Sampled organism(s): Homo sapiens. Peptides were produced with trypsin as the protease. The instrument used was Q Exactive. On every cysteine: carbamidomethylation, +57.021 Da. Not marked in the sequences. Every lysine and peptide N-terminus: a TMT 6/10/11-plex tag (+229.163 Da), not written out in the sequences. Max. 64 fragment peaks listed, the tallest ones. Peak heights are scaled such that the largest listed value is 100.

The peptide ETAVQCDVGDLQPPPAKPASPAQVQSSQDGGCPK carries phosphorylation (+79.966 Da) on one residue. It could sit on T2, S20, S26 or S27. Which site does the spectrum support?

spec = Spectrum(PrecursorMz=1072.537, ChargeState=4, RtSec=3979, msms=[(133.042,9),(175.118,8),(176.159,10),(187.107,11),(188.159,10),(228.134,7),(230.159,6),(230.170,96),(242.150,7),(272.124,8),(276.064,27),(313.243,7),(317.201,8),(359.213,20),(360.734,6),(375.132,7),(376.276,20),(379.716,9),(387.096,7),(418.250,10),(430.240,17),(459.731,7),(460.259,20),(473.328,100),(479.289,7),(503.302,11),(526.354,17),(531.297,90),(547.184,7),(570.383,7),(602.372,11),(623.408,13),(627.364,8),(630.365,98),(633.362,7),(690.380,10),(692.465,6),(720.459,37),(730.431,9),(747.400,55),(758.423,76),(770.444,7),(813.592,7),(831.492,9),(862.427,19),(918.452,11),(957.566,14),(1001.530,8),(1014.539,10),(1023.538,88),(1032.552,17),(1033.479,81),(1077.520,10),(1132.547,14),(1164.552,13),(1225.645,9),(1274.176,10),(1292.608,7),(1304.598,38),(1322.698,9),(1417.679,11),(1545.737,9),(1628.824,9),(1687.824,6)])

S20 bears the modification, and the peptide is ETAVQCDVGDLQPPPAKPAS[Phospho]PAQVQSSQDGGCPK. Supporting ion data: y9 at 1164.552, y10 at 1292.608 and y14 at 1687.824. Fit: S20, not S26. Evidence: y8 at 1077.520, y9 at 1164.552 and y10 at 1292.608. Fits S20. Does not fit S27. Putting the modification on S20 matches b3 at 531.297, b4 at 630.365 and b7 at 1033.479; putting it on T2 does not.

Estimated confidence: fairly high
Assignments: 376.276 (y1); 473.328 (y2); 633.362 (y3); 690.380 (y4); 747.400 (y5); 862.427 (y6); 1077.520 (y8); 1164.552 (y9); 1292.608 (y10); 1687.824 (y14); 359.213 (b1); 460.259 (b2); 531.297 (b3); 630.365 (b4); 758.423 (b5); 918.452 (b6); 1033.479 (b7); 1132.547 (b8); 1304.598 (b10); 1417.679 (b11); 1545.737 (b12); 1225.645 (y20-H3PO4++); 1274.176 (y21-H3PO4++); 1322.698 (y22-H3PO4++); 503.302 (a3); 602.372 (a4); 730.431 (a5); 228.134 (internal VQ); 242.150 (internal LQ); 272.124 (internal DVG); 276.064 (internal CD); 375.132 (internal CDV); 526.354 (internal PAK); 623.408 (internal PPAK); 720.459 (internal PPPAK); 133.042 (Imm-C(cam)); 230.170 (intact tag)